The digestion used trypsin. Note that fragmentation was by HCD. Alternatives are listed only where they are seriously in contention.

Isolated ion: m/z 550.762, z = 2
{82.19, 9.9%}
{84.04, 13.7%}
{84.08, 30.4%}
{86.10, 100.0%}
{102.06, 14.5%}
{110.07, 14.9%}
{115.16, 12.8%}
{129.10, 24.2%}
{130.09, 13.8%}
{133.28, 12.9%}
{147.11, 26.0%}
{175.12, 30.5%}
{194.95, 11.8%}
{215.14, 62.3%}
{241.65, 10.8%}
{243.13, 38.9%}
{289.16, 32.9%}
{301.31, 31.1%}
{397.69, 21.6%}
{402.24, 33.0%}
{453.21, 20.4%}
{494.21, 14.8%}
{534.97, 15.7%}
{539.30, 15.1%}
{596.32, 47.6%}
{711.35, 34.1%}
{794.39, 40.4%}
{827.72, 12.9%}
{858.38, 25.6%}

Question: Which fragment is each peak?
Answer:
m/z 175.12: y1
m/z 289.16: y2
m/z 402.24: y3
m/z 539.30: y4
m/z 596.32: y5
m/z 711.35: y6
m/z 858.38: y7
m/z 494.21: y8++
m/z 243.13: b2
m/z 794.39: y7-CH4SO
m/z 215.14: a2
m/z 84.04: imm E-H2O
m/z 86.10: imm L/I
m/z 102.06: imm E
m/z 110.07: imm H

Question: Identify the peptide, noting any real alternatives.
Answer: LEM[Oxidation]DGHLNR
Confidence: 99%

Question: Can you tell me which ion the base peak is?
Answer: The signal at m/z 86.10 corresponds to imm L/I, namely the immonium ion of leucine or isoleucine.